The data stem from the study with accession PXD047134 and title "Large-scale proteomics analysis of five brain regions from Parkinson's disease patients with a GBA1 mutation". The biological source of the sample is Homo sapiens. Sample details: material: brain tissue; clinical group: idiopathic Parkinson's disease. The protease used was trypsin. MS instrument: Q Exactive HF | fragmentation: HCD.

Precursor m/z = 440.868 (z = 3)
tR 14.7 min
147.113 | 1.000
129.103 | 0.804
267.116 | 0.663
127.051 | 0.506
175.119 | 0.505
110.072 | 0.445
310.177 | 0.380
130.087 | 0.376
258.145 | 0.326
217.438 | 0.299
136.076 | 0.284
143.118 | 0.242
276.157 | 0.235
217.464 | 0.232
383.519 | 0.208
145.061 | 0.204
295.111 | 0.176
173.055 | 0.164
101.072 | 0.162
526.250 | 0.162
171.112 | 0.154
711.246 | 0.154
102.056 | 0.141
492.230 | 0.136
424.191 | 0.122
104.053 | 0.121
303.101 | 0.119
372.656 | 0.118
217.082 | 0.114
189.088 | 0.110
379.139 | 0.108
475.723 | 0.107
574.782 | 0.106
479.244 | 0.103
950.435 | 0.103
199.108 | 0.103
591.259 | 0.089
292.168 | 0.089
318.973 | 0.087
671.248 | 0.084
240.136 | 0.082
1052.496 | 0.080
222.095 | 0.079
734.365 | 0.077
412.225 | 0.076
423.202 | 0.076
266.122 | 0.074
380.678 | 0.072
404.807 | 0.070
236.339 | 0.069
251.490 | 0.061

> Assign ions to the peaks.
102.06 imm. E | 129.10 y1-H2O+ | 130.09 y1-NH3+ | 145.06 a2+ | 147.11 y1+ | 173.06 b2+ | 258.15 y2-H2O+ | 276.16 y2+ | 383.52 y10+++ | 423.20 y7-H2O++ | 475.72 y8++ | 492.23 y4+ | 526.25 y9++ | 574.78 y10++ | 734.37 y6+ | 950.44 y8+

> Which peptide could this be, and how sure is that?
GDPTSENKTDEK, 99%